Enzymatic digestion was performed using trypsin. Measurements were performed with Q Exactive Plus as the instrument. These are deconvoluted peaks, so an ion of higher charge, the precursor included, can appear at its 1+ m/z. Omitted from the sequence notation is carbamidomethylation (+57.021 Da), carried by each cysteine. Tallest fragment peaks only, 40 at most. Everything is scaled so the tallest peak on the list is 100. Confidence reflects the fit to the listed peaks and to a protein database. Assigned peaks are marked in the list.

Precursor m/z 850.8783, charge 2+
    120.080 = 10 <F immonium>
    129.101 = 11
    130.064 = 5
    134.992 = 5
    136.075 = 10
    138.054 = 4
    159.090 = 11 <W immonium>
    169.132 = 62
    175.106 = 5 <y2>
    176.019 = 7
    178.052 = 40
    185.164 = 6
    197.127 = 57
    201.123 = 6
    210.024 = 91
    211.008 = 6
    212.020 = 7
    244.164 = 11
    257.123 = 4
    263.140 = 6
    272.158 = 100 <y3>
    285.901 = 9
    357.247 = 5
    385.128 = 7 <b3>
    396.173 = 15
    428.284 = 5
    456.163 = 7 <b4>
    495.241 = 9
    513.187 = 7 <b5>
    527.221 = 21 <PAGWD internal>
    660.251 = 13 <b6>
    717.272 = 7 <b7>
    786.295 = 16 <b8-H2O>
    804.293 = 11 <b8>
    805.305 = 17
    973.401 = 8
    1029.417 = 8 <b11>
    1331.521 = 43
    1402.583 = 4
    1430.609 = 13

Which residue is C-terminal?
Glycine [G].

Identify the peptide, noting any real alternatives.
SCHAGFGSPAGWDVPVG
How sure: almost certain, 99%
Not ruled out: none

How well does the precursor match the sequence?
The calculated value is m/z 850.8779, and the resulting error is +0.4 ppm.

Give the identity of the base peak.
Peak m/z 272.158 -> y3: the last 3 residues (PVG), charge 1+.

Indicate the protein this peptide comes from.
Melanotransferrin (MELTF, P08582), residues 475 to 491.